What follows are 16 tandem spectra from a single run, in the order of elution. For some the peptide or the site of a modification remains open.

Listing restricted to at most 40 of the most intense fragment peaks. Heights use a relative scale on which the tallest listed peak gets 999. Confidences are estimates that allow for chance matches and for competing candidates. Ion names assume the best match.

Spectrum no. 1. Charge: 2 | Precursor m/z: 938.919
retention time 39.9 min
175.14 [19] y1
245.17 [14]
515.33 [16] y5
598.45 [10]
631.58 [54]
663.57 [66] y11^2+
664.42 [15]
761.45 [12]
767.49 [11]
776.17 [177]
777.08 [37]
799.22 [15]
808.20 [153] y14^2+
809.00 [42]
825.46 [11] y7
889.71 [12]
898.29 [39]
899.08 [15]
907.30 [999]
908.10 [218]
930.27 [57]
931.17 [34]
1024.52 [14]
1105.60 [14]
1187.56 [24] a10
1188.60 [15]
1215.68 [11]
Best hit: FDSSDRSAWYM(+15.99)GPVSR, highly likely, 90%
Chemical formula: C81H117N23O27S; Species: Homo sapiens; Residues whose order the peaks leave open: F1-D2, S3-D5, R6-W9, Y10-M11, G12-S15

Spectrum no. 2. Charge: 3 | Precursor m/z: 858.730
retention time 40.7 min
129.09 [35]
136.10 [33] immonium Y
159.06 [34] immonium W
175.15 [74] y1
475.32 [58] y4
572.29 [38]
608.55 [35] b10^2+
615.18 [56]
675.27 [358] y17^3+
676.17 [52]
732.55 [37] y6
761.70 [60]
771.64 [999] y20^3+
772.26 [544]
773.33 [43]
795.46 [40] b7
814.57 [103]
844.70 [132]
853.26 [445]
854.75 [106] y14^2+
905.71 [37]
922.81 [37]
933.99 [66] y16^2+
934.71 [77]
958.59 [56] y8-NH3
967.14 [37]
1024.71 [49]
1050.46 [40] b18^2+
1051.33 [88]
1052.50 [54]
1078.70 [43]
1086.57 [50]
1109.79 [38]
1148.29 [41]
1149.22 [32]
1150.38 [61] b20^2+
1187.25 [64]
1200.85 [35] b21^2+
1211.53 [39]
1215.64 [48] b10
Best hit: FDSSDRSAWYMGPVSRQEAQTR, highly likely, 90%
Chemical formula: C109H164N34O37S; Species: Homo sapiens; Residues whose order the peaks leave open: F1-D2, S3-D5, W9-Y10, M11-R16, Q17-E18, A19-Q20

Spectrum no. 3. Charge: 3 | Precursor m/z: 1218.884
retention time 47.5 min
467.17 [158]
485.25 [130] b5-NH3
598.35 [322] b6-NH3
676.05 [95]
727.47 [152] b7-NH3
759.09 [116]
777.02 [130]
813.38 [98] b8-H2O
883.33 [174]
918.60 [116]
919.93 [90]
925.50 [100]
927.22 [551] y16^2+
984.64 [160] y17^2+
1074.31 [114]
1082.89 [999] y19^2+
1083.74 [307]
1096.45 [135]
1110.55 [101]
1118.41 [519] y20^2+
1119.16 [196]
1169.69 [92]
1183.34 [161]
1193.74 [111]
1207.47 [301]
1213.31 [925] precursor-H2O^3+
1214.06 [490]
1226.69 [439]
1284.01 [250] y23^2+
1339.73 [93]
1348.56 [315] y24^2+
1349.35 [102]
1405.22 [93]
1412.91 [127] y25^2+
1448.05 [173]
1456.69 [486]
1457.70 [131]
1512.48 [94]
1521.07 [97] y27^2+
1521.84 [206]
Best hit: QSATNLESEEDSEAPVDSTLNNNRNQEFVSSSR, highly likely, 90%
Chemical formula: C146H232N46O64; Species: Homo sapiens; Residues whose order the peaks leave open: Q1-L6, E7-S8, D11-E13, P15-V16, S18-R33

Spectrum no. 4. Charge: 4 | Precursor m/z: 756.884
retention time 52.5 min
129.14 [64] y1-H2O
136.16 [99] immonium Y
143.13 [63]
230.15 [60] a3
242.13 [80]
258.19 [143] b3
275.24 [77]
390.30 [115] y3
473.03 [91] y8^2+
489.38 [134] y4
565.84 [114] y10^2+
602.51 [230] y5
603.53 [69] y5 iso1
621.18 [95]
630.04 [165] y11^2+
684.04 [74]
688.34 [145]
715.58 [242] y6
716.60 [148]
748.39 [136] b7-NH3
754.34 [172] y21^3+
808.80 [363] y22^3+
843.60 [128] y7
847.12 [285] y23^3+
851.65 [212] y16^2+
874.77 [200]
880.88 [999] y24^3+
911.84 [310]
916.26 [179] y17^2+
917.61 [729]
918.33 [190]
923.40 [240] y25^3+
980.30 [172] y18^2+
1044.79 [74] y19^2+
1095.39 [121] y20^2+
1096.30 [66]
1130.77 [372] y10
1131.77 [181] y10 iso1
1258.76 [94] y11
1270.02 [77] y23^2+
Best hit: SGLQTDYATEKESADGLQGETQLLVSRK, almost certain, 99%
Chemical formula: C127H210N36O49; Species: Homo sapiens; Residues whose order the peaks leave open: S1-L3, S13-L17, G19-E20, S26-K28

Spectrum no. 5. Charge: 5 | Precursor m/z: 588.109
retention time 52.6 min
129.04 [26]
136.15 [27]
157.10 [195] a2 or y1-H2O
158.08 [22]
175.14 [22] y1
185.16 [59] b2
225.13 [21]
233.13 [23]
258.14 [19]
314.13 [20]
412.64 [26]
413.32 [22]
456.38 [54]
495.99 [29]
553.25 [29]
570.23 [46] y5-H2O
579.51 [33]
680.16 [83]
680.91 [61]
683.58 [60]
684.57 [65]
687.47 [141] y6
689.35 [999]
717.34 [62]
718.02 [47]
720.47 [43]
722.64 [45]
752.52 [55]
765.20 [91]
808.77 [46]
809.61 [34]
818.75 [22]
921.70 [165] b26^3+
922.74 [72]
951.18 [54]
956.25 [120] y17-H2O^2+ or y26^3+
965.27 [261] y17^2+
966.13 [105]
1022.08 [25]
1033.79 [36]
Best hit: ALGAEIVRTPTNARFDSPESHVGVAWR, highly likely, 90%
Chemical formula: C129H202N40O39; Species: Homo sapiens; Residues whose order the peaks leave open: A1-L2, G3-P10, T11-H21, V22-W26

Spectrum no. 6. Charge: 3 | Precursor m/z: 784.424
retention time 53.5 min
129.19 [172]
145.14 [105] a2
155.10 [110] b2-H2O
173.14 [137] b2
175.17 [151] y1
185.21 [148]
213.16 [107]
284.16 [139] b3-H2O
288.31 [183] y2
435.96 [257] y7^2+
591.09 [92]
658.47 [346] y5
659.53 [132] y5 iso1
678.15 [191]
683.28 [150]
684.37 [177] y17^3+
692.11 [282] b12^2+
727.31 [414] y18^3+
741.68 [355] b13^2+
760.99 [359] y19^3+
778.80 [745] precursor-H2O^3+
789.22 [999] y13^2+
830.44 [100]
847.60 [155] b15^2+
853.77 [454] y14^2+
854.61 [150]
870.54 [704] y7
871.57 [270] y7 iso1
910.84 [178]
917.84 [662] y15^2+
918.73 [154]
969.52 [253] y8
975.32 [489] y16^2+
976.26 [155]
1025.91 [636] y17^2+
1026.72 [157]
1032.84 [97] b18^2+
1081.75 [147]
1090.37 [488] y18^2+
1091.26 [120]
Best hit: ATETDKEPQRLLVPDIQEIR, almost certain, 99%
Chemical formula: C101H171N29O35; Species: Homo sapiens; Residues whose order the peaks leave open: P8-L12, P14-D15, I16-E18

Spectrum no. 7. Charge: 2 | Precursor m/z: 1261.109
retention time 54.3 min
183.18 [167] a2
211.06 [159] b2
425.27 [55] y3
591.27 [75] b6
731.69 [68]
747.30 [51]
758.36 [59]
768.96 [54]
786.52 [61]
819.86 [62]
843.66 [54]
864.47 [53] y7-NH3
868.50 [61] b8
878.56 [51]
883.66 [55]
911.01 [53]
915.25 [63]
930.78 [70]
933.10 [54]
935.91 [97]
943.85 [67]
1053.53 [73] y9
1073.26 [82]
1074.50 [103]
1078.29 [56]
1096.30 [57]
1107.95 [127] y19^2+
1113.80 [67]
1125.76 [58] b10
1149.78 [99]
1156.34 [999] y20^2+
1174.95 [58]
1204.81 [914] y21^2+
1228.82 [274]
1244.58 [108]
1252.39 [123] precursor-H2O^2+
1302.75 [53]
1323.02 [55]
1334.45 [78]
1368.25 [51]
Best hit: LPPPADYNKEITEGDEVEVYSR, highly likely, 90%
Chemical formula: C111H169N27O40; Species: Homo sapiens; Residues whose order the peaks leave open: P4-D6, Y7-N8, K9-E10, I11-E13, G14-V19, Y20-R22

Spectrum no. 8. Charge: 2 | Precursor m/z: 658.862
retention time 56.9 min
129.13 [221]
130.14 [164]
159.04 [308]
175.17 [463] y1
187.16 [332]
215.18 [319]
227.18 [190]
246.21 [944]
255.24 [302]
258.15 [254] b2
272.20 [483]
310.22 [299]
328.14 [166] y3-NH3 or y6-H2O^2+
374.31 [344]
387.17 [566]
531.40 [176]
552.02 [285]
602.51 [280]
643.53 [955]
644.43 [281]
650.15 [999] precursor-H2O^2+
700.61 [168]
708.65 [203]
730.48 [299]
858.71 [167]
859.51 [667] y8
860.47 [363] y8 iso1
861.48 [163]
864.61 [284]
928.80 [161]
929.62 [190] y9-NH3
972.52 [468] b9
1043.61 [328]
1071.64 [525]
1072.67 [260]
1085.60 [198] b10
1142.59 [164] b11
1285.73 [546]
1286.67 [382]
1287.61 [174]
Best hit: EQLSDASLKLGR, more likely than not, 65%; else RNTATWKNAVR, less likely, 5%; else something unlisted, less likely, 30%
More than one sequence is compatible with the scan.

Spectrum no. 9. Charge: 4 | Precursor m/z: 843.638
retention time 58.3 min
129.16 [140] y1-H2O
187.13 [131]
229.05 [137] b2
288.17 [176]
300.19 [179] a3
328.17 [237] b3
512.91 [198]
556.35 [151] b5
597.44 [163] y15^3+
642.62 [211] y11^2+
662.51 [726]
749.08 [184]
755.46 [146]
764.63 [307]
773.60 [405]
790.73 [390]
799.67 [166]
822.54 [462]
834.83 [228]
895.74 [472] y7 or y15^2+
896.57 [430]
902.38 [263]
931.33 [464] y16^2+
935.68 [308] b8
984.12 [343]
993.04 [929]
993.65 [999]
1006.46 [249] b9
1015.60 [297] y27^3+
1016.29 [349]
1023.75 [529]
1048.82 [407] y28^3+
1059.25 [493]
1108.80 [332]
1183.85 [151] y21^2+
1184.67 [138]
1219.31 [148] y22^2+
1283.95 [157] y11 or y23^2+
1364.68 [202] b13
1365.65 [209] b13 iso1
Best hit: (+42.01)-ADVLDLHEAGGEDFAM(+15.99)DEDGDESIHKLKEK, highly likely, 90%
Chemical formula: C142H219N37O56S; Species: Homo sapiens; Residues whose order the peaks leave open: A1-D2, L4-D5, L6-E8, G10-D13, M16-D19, G20-K30

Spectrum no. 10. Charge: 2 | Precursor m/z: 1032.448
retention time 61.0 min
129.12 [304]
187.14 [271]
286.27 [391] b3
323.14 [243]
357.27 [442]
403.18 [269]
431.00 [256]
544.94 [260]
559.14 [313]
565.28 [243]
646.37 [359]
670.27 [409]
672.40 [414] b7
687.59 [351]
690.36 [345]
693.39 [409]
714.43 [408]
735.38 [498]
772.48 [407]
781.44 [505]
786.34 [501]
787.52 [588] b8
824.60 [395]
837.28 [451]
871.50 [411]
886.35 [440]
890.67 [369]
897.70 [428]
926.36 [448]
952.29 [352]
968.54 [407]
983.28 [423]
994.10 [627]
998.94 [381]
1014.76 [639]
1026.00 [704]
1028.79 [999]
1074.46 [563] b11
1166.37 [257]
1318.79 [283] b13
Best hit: LGDVTDADSEADENEQVSAV, highly likely, 90%
Chemical formula: C82H130N22O40; Species: Homo sapiens; Residues whose order the peaks leave open: L1-D3, V4-A7, S9-A11, D12-E13, N14-V20

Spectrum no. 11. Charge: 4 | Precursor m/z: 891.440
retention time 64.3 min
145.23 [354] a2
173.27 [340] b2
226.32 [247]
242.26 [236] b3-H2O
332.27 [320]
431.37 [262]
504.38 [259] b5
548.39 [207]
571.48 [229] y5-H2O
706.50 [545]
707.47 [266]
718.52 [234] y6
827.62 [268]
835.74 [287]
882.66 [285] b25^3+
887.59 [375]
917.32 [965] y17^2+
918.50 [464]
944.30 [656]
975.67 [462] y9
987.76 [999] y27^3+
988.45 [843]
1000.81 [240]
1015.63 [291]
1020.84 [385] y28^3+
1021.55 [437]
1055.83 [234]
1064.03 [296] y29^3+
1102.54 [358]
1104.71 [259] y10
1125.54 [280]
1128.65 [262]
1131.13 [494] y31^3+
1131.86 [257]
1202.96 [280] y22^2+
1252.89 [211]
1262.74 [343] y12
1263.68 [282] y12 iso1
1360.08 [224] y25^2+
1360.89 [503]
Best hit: ATSDEVLQSDLSAHYIPKETDGTEGTVEIETVK, highly likely, 90%
Chemical formula: C152H244N38O60; Species: Homo sapiens; Residues whose order the peaks leave open: A1-T2, S3-D4, L7-Q8, S9-L11, S12-I16, P17-D21, G22-T23, T26-V27, E28-K33

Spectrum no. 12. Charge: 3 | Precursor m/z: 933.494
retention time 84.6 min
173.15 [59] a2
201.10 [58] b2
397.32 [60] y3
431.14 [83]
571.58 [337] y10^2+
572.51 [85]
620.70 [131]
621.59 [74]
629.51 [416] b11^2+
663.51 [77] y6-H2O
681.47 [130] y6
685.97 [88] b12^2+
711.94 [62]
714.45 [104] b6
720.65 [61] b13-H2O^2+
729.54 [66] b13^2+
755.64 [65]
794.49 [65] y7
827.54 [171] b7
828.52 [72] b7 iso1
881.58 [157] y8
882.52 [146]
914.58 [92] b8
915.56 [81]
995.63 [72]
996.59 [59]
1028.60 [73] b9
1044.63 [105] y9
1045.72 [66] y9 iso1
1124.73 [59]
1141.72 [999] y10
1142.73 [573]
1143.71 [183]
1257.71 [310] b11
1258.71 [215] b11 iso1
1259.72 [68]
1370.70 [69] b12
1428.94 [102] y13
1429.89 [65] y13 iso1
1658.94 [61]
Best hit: SLERLDLSNNDISSLPYSLGNLHLK, almost certain, 99%
Chemical formula: C122H200N34O41; Species: Homo sapiens; Residues whose order the peaks leave open: S1-L2, E3-D6, N10-D11, S14-L15, G20-L22, H23-K25

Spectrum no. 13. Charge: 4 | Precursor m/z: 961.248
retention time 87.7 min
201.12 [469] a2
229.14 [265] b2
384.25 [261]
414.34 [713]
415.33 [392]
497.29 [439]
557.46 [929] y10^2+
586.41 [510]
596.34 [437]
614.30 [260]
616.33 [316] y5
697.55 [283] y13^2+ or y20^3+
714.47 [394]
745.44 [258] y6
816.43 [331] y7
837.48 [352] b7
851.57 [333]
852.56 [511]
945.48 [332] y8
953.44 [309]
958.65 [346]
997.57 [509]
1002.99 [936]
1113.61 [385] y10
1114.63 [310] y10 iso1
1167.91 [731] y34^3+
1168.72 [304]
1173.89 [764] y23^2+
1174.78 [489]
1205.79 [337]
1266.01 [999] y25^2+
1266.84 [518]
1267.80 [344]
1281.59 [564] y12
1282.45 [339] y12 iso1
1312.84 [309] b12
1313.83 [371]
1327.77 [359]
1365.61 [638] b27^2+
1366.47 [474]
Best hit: DIITAWHPPAPLPSPGTTAPRPSSIPAPAEAEAWSPR, highly likely, 90%
Chemical formula: C175H265N47O51; Species: Homo sapiens; Residues whose order the peaks leave open: D1-I2, T4-H7, P8-L12, P13-S14, P15-I25, P26-A27, P28-A29, A33-R37

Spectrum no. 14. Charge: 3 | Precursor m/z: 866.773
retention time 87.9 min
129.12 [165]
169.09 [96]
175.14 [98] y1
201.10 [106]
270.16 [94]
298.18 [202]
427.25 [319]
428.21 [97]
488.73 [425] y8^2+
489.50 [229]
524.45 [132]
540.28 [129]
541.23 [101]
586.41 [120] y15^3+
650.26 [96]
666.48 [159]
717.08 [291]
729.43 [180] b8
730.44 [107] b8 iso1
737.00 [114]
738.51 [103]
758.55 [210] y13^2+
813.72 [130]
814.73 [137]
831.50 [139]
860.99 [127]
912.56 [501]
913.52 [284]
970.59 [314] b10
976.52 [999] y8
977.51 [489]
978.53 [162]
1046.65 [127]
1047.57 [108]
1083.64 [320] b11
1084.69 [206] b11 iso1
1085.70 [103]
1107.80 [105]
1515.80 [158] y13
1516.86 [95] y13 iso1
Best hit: LGPDGAAFLQIPAEEIPAYM(+15.99)SVHR, about even, 60%; else something unlisted, about even, 40%

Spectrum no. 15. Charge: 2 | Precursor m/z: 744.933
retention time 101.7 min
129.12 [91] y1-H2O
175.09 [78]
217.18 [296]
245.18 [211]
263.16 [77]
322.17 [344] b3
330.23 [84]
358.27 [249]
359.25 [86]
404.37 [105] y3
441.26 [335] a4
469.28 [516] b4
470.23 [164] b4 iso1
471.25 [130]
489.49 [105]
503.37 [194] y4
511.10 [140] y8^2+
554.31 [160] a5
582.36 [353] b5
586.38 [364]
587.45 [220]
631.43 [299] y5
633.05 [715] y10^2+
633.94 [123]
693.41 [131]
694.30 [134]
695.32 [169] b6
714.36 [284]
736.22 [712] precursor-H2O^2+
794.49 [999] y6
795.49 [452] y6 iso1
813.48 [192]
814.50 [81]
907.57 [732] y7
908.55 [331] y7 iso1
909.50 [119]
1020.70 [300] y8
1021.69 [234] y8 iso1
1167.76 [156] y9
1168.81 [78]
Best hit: (-17.03)-QLPFLLYQVTRK, almost certain, 99%
Chemical formula: C72H113N17O17; Species: Homo sapiens; Residues whose order the peaks leave open: Q1-L2, T10-K12

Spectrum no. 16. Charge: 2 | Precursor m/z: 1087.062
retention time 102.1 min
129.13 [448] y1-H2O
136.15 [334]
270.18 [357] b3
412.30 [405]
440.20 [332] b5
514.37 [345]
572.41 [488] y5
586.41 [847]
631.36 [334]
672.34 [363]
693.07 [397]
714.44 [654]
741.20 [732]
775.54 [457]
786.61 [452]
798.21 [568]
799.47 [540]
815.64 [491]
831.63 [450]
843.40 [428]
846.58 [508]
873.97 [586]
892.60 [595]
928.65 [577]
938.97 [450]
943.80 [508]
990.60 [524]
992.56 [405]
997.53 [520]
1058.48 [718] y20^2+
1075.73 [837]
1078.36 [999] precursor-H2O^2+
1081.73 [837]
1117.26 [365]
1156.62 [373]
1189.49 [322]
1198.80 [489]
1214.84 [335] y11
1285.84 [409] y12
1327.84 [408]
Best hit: GPDGLTAFEATDNQAIKALLQ, highly likely, 90%
Chemical formula: C95H153N25O33; Species: Homo sapiens; Residues whose order the peaks leave open: P2-D3, G4-L5, T6-E9, T11-I16, K17-Q21

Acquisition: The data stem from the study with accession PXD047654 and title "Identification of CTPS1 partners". Sampled organism(s): Homo sapiens. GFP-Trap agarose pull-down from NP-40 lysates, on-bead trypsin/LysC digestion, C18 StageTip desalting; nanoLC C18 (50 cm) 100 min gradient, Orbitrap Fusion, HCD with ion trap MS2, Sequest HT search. The sample: strain: HEK293T; material: cells; extract: GFP-Trap immunoprecipitate, on-bead tryptic digest. Protease used: trypsin. Instrument = Orbitrap Fusion; fragmentation = HCD. Expect fragment mass errors of up to 0.5 m/z.